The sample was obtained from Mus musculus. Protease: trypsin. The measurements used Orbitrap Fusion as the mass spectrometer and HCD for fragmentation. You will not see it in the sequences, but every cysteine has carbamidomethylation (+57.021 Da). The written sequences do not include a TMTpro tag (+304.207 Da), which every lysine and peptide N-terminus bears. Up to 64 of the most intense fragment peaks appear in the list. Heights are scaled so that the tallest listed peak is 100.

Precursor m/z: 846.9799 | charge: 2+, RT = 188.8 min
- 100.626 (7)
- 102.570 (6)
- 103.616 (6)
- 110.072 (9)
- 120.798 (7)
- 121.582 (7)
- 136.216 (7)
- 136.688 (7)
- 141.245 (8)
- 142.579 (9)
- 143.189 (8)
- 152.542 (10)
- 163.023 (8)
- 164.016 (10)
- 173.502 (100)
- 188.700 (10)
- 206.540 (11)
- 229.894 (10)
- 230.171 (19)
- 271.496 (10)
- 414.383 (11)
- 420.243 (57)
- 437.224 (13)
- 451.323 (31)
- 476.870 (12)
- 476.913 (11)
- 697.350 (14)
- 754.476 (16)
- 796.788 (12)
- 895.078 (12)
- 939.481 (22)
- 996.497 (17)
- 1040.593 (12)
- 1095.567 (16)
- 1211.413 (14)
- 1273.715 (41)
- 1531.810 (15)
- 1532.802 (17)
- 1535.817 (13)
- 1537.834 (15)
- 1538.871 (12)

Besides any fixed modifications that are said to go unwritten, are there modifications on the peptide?
Yes, it has deamidation on N1.

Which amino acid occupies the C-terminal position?
K, that is, lysine.

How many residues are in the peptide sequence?
A total of 10 residues.

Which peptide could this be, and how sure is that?
N[Deamidated]GGIYEGVFK - 0.95

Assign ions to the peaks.
451.32 y1, 754.48 y4, 1273.72 y9, 420.24 b1, 939.48 b6, 996.50 b7, 1095.57 b8